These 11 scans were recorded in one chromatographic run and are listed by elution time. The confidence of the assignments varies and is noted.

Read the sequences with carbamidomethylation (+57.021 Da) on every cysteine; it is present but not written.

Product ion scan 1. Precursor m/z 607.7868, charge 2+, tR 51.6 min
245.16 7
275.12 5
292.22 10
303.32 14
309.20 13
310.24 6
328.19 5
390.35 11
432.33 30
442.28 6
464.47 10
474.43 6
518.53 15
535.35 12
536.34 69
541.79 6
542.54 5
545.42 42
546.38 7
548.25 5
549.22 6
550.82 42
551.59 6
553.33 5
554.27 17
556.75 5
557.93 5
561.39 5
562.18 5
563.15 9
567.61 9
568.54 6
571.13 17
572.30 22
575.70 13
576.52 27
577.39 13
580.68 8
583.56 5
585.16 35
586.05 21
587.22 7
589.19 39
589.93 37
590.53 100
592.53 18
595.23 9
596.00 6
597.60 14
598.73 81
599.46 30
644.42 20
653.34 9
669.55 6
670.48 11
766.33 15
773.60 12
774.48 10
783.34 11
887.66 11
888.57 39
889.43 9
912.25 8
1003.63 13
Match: NPDDEVIEQR
Posterior probability: 99%
Next best: none close
Monoisotopic mass: 1213.5575 Da; Matched intensity: 37%; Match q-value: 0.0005; From protein: Peptidyl-prolyl cis-trans isomerase CYP7 (CPR7, P47103); Residues: 360-369
Fragment annotation:
parent-H2O++: 598.73
y9++: 550.82
y4+: 545.42
y7+: 888.57
y3+: 432.33
y5+: 644.42
b5-NH3+: 554.27
b7-NH3+: 766.33
y2+: 303.32
y8+: 1003.63
b3-H2O+: 309.20
y6+: 773.60
b6+: 670.48
b7+: 783.34
y7+ isotope: 889.43
b6-NH3+: 653.34
y4+ isotope: 546.38
b4+: 442.28
b5-H2O+: 553.33

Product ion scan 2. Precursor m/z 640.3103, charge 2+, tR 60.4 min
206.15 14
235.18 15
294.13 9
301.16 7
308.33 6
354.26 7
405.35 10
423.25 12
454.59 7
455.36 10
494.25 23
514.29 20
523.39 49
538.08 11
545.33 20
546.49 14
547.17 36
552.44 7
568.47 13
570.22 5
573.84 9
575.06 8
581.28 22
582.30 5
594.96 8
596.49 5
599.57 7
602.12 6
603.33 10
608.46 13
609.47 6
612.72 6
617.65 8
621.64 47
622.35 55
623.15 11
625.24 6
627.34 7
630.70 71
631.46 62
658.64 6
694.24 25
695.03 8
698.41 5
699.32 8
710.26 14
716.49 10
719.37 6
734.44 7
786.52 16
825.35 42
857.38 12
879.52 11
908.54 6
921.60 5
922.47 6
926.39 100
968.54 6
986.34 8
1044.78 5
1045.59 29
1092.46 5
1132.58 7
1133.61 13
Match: unknown

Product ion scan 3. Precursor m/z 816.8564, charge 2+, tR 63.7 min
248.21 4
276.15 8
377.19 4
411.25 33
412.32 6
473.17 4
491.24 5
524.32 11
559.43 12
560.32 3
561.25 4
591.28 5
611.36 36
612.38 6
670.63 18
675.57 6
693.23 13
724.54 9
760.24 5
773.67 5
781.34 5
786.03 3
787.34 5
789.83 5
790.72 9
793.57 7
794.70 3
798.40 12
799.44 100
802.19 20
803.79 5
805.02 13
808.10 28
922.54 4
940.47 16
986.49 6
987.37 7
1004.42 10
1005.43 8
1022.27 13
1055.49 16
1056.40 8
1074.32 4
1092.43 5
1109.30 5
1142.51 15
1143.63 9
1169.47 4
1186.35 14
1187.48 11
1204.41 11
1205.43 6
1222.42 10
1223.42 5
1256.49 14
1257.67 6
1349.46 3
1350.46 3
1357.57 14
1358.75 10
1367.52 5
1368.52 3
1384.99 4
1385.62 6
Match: CDTNSDESLSIYTK
Posterior probability: 99%
Next best: none close
Monoisotopic mass: 1631.6985 Da; Matched intensity: 52%; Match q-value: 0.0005; From protein: Anthranilate phosphoribosyltransferase (TRP4, P07285); Residues: 39-52
Fragment annotation:
y5+: 611.36
y3+: 411.25
parent-H2O++: 808.10
y9+: 1055.49
y8+: 940.47
y10+: 1142.51
y11+: 1256.49
y12+: 1357.57
b6+: 693.23
b9+: 1022.27
y4+: 524.32
b11-H2O+: 1204.41
b9-H2O+: 1004.42
b11+: 1222.42
y12+ isotope: 1358.75
y6+: 724.54
y10+ isotope: 1143.63
y9+ isotope: 1056.40
b2+: 276.15
y5+ isotope: 612.38
y3+ isotope: 412.32
y11+ isotope: 1257.67
b12+: 1385.62
b4+: 491.24
b10-NH3+: 1092.43
b10+: 1109.30
b12-H2O+: 1367.52
b11+ isotope: 1223.42
b4-H2O+: 473.17
b5-NH3+: 561.25
b3+: 377.19
y2+: 248.21
y8-H2O+: 922.54

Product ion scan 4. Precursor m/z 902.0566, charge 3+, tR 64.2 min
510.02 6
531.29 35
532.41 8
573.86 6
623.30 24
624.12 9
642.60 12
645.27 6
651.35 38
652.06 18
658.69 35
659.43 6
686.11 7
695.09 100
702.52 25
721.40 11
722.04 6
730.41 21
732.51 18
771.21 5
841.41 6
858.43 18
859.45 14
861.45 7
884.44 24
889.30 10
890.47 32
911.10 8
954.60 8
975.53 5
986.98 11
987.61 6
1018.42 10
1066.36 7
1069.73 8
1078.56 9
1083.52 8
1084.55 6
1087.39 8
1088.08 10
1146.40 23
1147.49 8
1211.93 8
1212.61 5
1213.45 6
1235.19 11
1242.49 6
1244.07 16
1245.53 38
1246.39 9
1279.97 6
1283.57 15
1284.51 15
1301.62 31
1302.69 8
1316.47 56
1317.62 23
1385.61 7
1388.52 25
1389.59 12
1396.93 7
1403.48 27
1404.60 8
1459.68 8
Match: MPEDTTDVEQVASPNDNESNPSEAK
Posterior probability: 99%
Next best: none close
Monoisotopic mass: 2703.1454 Da; Matched intensity: 70%; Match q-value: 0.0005; From protein: Chitin biosynthesis protein CHS5 (CHS5, Q12114); Residues: 300-324
Fragment annotation:
y13++: 695.09
b12+: 1316.47
y12++: 651.35
b11+: 1245.53
y5+: 531.29
b12++: 658.69
y12+: 1301.62
b13+: 1403.48
b13++: 702.52
y13+: 1388.52
b11++: 623.30
b10+: 1146.40
b12+ isotope: 1317.62
y14++: 730.41
y7+: 732.51
b23++: 1244.07
y13+ isotope: 1389.59
b23-H2O++: 1235.19
y14-H2O++: 721.40
b18++: 986.98
b9+: 1018.42
b8+: 889.30
b20-H2O++: 1078.56
b11+ isotope: 1246.39
b13+ isotope: 1404.60
y5+ isotope: 532.41
y12+ isotope: 1302.69
y14+: 1459.68
b10+ isotope: 1147.49
b20++: 1087.39
b13-H2O+: 1385.61
y8+: 861.45
y6+: 645.27
y9+: 975.53

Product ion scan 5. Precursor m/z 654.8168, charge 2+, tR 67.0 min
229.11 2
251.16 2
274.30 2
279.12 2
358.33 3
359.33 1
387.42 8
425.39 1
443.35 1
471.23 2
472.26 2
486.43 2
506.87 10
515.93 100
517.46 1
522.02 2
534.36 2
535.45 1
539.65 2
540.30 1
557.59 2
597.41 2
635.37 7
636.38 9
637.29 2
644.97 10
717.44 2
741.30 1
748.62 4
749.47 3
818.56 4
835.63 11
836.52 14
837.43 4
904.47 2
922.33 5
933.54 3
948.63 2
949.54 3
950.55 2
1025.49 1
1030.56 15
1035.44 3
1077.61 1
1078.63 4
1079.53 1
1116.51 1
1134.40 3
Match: DYPDTCAVIVR
Posterior probability: 99%
Next best: none close
Monoisotopic mass: 1307.6180 Da; Matched intensity: 58%; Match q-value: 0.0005; From protein: Methylthioribulose-1-phosphate dehydratase (MDE1, P47095); Residues: 180-190
Fragment annotation:
y9++: 515.93
y9+: 1030.56
y9-H2O++: 506.87
y3+: 387.42
b8+: 922.33
y7+: 818.56
b9+: 1035.44
b10+: 1134.40
y8+: 933.54
a2+: 251.16
y6+: 717.44

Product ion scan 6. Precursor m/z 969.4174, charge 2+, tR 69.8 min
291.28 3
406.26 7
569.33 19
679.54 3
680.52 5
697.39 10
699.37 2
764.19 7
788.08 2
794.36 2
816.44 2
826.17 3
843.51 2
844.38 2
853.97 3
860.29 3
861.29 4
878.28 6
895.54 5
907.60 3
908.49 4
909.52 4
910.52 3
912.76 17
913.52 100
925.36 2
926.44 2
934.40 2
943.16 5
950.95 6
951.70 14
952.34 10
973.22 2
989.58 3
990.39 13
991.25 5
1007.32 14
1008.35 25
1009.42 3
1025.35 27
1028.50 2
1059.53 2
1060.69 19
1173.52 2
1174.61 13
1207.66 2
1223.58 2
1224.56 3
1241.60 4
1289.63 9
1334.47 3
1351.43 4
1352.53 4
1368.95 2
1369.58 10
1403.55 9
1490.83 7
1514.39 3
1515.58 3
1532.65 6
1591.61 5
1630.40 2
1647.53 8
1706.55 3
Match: unidentified

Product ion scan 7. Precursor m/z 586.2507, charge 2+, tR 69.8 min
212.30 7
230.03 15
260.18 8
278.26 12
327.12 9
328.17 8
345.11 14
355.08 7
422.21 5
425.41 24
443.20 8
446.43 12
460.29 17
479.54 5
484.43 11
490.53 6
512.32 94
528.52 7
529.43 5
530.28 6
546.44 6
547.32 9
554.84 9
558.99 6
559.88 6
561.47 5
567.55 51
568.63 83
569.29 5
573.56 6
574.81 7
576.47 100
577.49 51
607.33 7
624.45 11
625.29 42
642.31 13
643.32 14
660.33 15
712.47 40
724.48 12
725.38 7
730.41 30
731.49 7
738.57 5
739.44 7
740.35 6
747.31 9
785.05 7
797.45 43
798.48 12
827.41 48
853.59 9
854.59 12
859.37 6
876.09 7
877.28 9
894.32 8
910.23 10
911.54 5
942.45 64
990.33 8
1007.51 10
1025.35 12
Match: DNDDSISFMK
Posterior probability: 99%
Next best: none close
Monoisotopic mass: 1170.4863 Da; Matched intensity: 46%; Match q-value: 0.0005; From protein: eIF-2-alpha kinase activator GCN1 (GCN1, P33892); Residues: 189-198
Fragment annotation:
y4+: 512.32
y8+: 942.45
y7+: 827.41
y5+: 625.29
y6+: 712.47
y3+: 425.41
b4+: 460.29
b6+: 660.33
b2+: 230.03
b3+: 345.11
b6-NH3+: 643.32
b6-H2O+: 642.31
b9+: 1025.35
y2+: 278.26
b9-H2O+: 1007.51
b8-NH3+: 877.28
b5+: 547.32
b7+: 747.31
b3-H2O+: 327.12
b4-NH3+: 443.20
b8+: 894.32
y2-H2O+: 260.18
y5-H2O+: 607.33
b2-H2O+: 212.30
b5-NH3+: 530.28

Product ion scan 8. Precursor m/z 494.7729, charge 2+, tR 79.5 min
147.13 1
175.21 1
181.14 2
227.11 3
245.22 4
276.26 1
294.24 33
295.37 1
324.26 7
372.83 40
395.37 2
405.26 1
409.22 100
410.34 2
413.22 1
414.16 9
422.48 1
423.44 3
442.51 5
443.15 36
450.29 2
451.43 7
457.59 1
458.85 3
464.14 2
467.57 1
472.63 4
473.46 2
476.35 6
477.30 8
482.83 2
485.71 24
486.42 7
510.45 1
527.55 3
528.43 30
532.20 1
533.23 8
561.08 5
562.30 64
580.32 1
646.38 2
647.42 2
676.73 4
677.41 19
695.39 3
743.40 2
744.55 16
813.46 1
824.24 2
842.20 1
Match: none found

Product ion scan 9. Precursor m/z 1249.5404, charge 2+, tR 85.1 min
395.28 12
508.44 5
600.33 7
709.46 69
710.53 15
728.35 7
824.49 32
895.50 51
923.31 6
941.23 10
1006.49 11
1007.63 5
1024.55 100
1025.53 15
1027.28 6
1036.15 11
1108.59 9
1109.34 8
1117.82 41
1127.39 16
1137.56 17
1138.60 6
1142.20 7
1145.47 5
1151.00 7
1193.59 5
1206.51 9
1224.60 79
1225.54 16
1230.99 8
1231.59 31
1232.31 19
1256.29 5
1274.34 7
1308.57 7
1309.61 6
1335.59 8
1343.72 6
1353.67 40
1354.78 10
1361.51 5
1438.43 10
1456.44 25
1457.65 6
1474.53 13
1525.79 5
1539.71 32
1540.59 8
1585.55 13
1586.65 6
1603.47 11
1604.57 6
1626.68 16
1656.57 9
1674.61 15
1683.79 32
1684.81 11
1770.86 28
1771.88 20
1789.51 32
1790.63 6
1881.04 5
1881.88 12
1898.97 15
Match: YTYGDQSGSWESIEADGGSIYGR
Posterior probability: 99%
Next best: none close
Monoisotopic mass: 2497.0670 Da; Matched intensity: 87%; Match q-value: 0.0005; From protein: Congo red hypersensitive protein 1 (CRH1, P53301); Residues: 263-285
Fragment annotation:
y10+: 1024.55
y12+: 1224.60
y7+: 709.46
y9+: 895.50
y21++: 1117.82
y13+: 1353.67
y16+: 1683.79
y14+: 1539.71
b16+: 1789.51
y8+: 824.49
y17+: 1770.86
b13-H2O+: 1456.44
y17+ isotope: 1771.88
y11+: 1137.56
y12+ isotope: 1225.54
b10-H2O+: 1127.39
y15+: 1626.68
y18+: 1898.97
y7+ isotope: 710.53
b15+: 1674.61
y10+ isotope: 1025.53
b13+: 1474.53
b14-H2O+: 1585.55
y18-NH3+: 1881.88
y3+: 395.28
y20++: 1036.15
y10-H2O+: 1006.49
b14+: 1603.47
y16+ isotope: 1684.81
b9-H2O+ or y18-H2O++: 941.23
y13+ isotope: 1354.78
y21-H2O++: 1108.59
b15-H2O+: 1656.57
y12-H2O+: 1206.51
y14+ isotope: 1540.59
y13-H2O+: 1335.59
b11+: 1274.34
b6+: 728.35
b5+: 600.33
b14+ isotope: 1604.57
b12-H2O+: 1343.72
b16+ isotope: 1790.63
y11+ isotope: 1138.60
y18-H2O+: 1881.04
b10+: 1145.47
b12+: 1361.51
y4+: 508.44

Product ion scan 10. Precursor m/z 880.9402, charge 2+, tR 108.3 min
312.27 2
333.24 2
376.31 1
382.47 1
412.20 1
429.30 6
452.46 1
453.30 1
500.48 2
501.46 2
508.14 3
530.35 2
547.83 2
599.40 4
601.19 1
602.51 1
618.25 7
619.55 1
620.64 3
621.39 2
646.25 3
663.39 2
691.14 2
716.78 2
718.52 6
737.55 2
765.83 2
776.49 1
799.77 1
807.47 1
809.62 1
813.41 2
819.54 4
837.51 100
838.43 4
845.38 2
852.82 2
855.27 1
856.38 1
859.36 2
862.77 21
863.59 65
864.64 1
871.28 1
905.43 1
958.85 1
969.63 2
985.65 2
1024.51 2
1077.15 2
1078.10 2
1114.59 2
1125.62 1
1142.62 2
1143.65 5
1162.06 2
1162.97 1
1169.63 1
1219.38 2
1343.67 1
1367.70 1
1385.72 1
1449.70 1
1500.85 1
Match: unknown

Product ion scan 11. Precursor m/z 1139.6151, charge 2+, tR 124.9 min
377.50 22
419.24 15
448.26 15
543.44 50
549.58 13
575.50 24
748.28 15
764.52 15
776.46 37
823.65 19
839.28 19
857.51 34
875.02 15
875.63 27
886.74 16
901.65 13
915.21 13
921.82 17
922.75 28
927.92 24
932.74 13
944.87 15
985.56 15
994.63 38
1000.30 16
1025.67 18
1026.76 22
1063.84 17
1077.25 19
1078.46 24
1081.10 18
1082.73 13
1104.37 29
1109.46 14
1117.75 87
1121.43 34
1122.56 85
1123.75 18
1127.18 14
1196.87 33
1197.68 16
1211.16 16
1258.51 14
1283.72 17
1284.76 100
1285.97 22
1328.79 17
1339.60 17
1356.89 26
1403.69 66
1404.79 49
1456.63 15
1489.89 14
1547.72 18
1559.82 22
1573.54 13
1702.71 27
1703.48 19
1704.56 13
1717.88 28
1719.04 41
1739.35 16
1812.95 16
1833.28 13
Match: no confident match

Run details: Species sampled: Saccharomyces cerevisiae. The sample: material: mother cells; treatment: alpha-factor synchronization; time: one cell cycle after G1 release; fraction: fraction 1. Digestion protease: trypsin. Recorded on LTQ Orbitrap. Fragments were measured at unit resolution, so match them within 0.5 m/z.